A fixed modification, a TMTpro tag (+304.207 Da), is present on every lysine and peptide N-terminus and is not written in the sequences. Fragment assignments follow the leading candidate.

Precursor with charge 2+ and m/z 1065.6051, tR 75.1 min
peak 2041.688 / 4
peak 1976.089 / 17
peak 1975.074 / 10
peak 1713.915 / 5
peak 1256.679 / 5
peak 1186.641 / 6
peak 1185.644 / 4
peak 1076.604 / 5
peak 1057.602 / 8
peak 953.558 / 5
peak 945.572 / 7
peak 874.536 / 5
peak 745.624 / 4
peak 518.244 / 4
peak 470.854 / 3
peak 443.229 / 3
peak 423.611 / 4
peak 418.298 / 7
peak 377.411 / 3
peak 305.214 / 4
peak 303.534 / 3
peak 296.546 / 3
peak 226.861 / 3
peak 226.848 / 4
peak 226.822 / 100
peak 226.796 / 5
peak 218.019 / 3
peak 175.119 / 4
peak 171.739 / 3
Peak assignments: y1 (175.12), y8 (953.56), y10 (1185.64), y11 (1256.68), b1 (418.30), b5 (874.54), b6 (945.57), b7 (1076.60), cleaved tag (305.21)
Assignment: LSQQLAMTPQLQQAIR
Match confidence: highly likely
Also possible: -
Modifications: only the fixed ones
Molecular formula: C86[13C]7H161N25[15N]2O27S
Calculated mass: 2129.1951 Da
Precursor error: +0.2 ppm
Measured neutral mass: 2129.196 Da

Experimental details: Proteins were subjected to digestion with trypsin. Instrument | Orbitrap Fusion Lumos.